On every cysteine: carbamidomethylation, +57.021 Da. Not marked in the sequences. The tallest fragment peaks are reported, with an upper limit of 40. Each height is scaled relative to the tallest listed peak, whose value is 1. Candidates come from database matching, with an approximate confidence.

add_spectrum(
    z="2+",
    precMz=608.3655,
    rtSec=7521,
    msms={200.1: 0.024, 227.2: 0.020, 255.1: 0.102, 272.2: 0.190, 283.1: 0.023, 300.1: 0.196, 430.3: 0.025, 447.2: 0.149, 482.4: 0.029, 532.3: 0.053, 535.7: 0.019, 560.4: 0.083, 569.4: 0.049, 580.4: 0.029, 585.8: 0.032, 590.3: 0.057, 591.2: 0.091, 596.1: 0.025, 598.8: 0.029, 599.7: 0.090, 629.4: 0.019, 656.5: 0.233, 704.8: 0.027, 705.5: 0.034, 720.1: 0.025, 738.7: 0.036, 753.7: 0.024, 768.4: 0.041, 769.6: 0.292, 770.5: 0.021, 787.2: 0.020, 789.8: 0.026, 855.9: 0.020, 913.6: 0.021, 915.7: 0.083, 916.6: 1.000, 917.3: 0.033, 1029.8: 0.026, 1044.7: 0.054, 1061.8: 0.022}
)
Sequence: WLFISSTLIK(+8)
ID confidence: confident, 99%
Elemental formula: C54[13C]6H94N10[15N]2O14
Error: +0.8 ppm
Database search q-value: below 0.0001
Species: Staphylococcus aureus
Measured neutral mass: 1214.716 Da
Order not fixed by the main ion series: T7-I9
Identified fragments: y(8) = 916.6; y(7) = 769.6; y(6) = 656.5; b(2) = 300.1; a(2) = 272.2; b(3) = 447.2; p-H2O^2 = 599.7; b(4) = 560.4; a(4) = 532.3; y(5) = 569.4; y(4) = 482.4; y(9) = 1029.8; b(3)-NH3 = 430.3; b(9) = 1061.8; y(7)+i = 770.5; b(5)-H2O = 629.4

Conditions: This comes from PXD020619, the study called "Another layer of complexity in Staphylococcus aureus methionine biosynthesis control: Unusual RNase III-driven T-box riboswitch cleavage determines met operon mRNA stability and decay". The biological material was derived from Staphylococcus aureus subsp. aureus str. Newman. Protein digestion was performed with trypsin. Fragmentation | CID. Low-resolution MS/MS; allow 0.5 m/z on fragment masses.